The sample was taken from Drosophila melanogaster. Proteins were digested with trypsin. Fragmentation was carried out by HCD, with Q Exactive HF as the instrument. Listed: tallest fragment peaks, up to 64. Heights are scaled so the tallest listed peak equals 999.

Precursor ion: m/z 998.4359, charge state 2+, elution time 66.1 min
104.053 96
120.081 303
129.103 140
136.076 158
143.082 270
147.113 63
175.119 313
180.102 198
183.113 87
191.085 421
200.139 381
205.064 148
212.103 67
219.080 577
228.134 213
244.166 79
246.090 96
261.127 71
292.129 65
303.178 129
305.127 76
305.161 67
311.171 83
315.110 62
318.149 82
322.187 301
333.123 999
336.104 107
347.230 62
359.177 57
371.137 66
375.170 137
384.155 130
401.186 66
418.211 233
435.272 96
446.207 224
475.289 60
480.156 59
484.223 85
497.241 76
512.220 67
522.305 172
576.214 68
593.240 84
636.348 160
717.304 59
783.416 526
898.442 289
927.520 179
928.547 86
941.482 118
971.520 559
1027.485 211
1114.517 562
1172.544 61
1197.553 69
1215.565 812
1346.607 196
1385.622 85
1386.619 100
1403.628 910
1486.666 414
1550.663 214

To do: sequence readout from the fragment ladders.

Precursor m/z = 998.4359, charge = 2+, neutral mass = 1994.857 Da.

y-ion series, C-terminus onward, starting at 19.018 (water plus a proton):
y1 175.119: +156.101 = R
y2 322.187: +147.068 = F
y3 435.272: +113.085 = L/I
y4 522.305: +87.033 = S
y5 636.348: +114.043 = N
y6 783.416: +147.068 = F
y7 898.442: +115.026 = D
y8 1027.485: +129.043 = E
y9 1114.517: +87.032 = S
y10 1215.565: +101.048 = T
y11 1346.607: +131.042 = M
y12 1403.628: +57.021 = G
y13 1550.663: +147.035 = M(+15.99)
The gap from the last y ion to the whole peptide (MH+) is 445.20, which corresponds to an unresolved gap

b-ion ladder, read starting at the N-terminus, from a single proton (1.007):
b2 219.080: +218.073 = a mass that would fit A + M(+15.99), or M + S
b3 333.123: +114.043 = N
b4 446.207: +113.084 = L/I
b5 593.240: +147.033 = M(+15.99)

That gives <gap 218.073>NLM(ox)GMTSEDFNSLFR; these steps do not settle the rest. L stands for leucine or isoleucine, which have the same mass.

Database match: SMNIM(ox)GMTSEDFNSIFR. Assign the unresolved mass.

Gap 218.073 -> SM (218.073)
Its calculated mass is 1994.854 Da, and the precursor gives 1994.857.

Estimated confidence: 99%
Fragment matches:
104.05 → imm M
120.08 → imm F
175.12 → y1
191.09 → a2
200.14 → int. NI-CO
205.06 → int. M(ox)G
219.08 → b2
228.13 → int. NI
246.09 → int. MN
261.13 → int. IM(ox)
305.13 → a3
305.16 → y2-NH3
315.11 → b3-H2O
318.15 → int. IM(ox)G
322.19 → y2
333.12 → b3
336.10 → int. M(ox)GM
359.18 → int. MNI
375.17 → int. NIM(ox)
418.21 → a4
435.27 → y3
446.21 → b4
522.31 → y4
576.21 → b5-NH3
593.24 → b5
636.35 → y5
717.30 → b7-CH4SO
783.42 → y6
898.44 → y7
1027.49 → y8
1114.52 → y9
1197.55 → y10-H2O
1215.57 → y10
1346.61 → y11
1385.62 → y12-H2O
1386.62 → y12-H2O iso1
1403.63 → y12
1486.67 → y13-CH4SO
1550.66 → y13